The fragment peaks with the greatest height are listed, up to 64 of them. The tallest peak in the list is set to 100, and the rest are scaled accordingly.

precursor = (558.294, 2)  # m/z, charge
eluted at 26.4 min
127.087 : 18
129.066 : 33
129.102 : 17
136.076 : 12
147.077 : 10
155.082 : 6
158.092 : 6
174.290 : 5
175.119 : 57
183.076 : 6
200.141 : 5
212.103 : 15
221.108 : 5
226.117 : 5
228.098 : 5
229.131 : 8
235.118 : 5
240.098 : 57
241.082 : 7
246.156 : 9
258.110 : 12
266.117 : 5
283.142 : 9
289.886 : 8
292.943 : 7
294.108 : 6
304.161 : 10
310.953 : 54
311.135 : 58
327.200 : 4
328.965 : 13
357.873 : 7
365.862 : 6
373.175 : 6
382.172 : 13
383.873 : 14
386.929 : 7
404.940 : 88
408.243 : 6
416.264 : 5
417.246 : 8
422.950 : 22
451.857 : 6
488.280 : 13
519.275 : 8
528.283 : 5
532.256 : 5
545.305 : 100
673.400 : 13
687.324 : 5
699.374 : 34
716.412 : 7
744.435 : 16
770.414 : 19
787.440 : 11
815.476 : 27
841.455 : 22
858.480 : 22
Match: EQAAK(carb)GALER - fairly high, 90%
Molecular formula: C45H78N16O17
Monoisotopic mass: 1114.5731 Da
Backbone bonds with an ion: 8 of 9
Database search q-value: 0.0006
Protein match: Major vault protein (PTSG_09266, F2UN76)
Organism: Salpingoeca rosetta
Order not shown by the fragments: E1-Q2
Interpreted peaks: 129.066 (internal GA); 158.092 (y1-NH3); 175.119 (y1); 229.131 (internal K(carb)G); 240.098 (b2-H2O); 241.082 (b2-NH3); 258.110 (b2); 304.161 (y2); 311.135 (b3-H2O); 382.172 (b4-H2O); 417.246 (y3); 488.280 (y4); 528.283 (y5-NH3); 545.305 (y5); 699.374 (y6-NH3); 716.412 (y6); 770.414 (y7-NH3); 787.440 (y7); 841.455 (y8-NH3); 858.480 (y8)

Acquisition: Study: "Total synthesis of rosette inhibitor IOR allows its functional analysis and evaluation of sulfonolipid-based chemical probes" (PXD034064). The study examines the function and protein binding partners of the bacterial sulfonolipid IOR-1A, an inhibitor of rosette formation in the choanoflagellate Salpingoeca rosetta. Synthetic photoaffinity IOR probes were applied to live cells or lysates of S. rosetta and of the bacteria Algoriphagus machipongonensis and Echinicola pacifica. After UV crosslinking, probe-bound proteins were enriched and identified by chemical proteomics. For digestion, trypsin was used.